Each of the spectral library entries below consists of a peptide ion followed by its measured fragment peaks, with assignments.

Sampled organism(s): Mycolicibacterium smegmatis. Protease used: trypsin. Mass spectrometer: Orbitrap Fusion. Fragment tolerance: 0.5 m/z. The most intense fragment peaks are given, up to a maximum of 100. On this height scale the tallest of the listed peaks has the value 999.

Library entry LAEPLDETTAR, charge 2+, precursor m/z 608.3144
129.2	148	?
130.1	52	?
136.0	43	?
147.1	29	?
149.1	52	?
157.1	578	a2 or y1-H2O
158.1	184	?
158.9	28	?
167.1	38	b2-H2O
173.1	64	?
175.1	159	y1
182.2	27	?
183.1	289	?
184.2	81	?
185.1	731	b2
186.1	287	?
187.1	47	?
195.1	29	?
197.2	31	?
199.1	29	?
201.1	150	?
202.1	27	?
209.1	71	?
210.2	45	?
211.1	121	?
212.3	38	?
213.1	28	?
215.2	63	?
218.2	24	?
221.1	93	?
222.1	56	?
223.1	75	?
225.3	140	?
226.1	44	?
227.1	99	?
228.1	25	?
229.1	57	y2-NH3
237.2	24	?
241.1	26	?
243.2	37	?
246.1	39	y2
286.1	38	a3
296.1	43	b3-H2O
301.1	59	?
314.1	85	b3
330.2	41	y3-NH3
340.1	45	?
345.2	44	?
347.2	48	y3
355.1	74	?
387.0	33	?
391.3	32	?
432.5	39	?
437.2	37	?
438.2	49	?
448.2	182	y4
449.2	67	y4 iso1
450.3	40	?
452.2	666	y8 2+
456.2	38	?
490.3	60	?
521.3	50	?
530.0	46	?
534.2	45	?
560.5	46	?
573.3	45	?
577.3	203	y5
578.2	221	?
600.3	53	?
674.4	26	?
675.2	33	?
676.2	37	?
692.4	380	y6
693.3	454	?
694.4	120	?
715.3	26	?
720.4	34	?
727.9	25	?
787.2	30	?
791.2	33	?
805.4	155	y7
806.5	237	?
807.4	115	?
808.3	26	?
816.2	29	?
885.4	44	?
886.4	50	?
902.5	379	y8
903.4	999	?
904.5	410	?
905.5	43	?
922.5	68	?
1014.5	66	?
1031.4	32	y9
1032.5	230	?
1033.5	53	?
1102.5	25	y10
1103.6	117	?
1104.6	37	?
1105.5	28	?
Estimated probability: 0.99

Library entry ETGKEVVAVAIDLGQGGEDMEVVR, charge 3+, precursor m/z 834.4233
129.2	310	?
130.1	201	?
136.1	262	?
143.2	149	?
155.1	238	?
159.1	229	?
169.1	269	?
171.1	253	?
172.1	194	?
173.1	150	?
175.2	487	y1
183.2	265	?
185.2	302	?
186.1	192	?
187.1	148	?
197.2	170	?
199.2	165	?
200.1	490	?
201.1	313	?
211.1	160	?
213.1	189	b2-H2O
229.1	224	?
230.1	188	?
233.2	288	?
261.1	263	?
274.1	255	y2
288.2	271	b3
296.2	192	?
300.2	314	?
301.1	424	?
313.1	218	?
318.1	371	?
373.2	211	y3
386.2	146	?
387.4	224	?
399.1	156	?
407.7	237	b8 2+
410.1	328	?
411.2	430	?
414.2	186	?
468.2	184	?
470.2	287	?
483.8	149	?
490.2	260	?
492.7	444	b10 2+
513.4	204	?
525.2	166	?
543.4	206	?
545.2	173	?
559.9	169	?
574.4	164	?
598.2	165	?
606.6	150	?
633.4	152	y5
636.5	198	?
642.1	172	?
700.5	193	?
712.5	146	?
715.5	155	?
720.4	197	?
725.4	175	b7-H2O
748.8	832	?
753.5	172	?
769.5	634	?
786.8	217	?
797.4	357	b8-NH3
810.2	240	?
814.4	373	b8
826.1	999	?
843.5	322	?
884.5	250	?
885.4	169	?
903.5	148	?
913.5	236	b9
914.6	335	?
934.4	208	y8
949.6	349	?
960.3	234	?
973.5	226	y9-H2O
984.5	211	b10
991.4	635	y9
992.5	627	?
999.6	587	?
1040.5	185	?
1041.5	272	?
1057.7	188	?
1078.5	204	?
1082.2	217	?
1110.6	176	?
1119.5	231	y10
1128.6	619	?
1129.6	169	?
1156.7	309	?
1176.6	514	y11
1177.5	310	y11 iso1
1179.6	428	?
1213.5	189	?
1241.7	271	?
1350.7	232	?
1356.7	337	?
Estimated probability: 0.99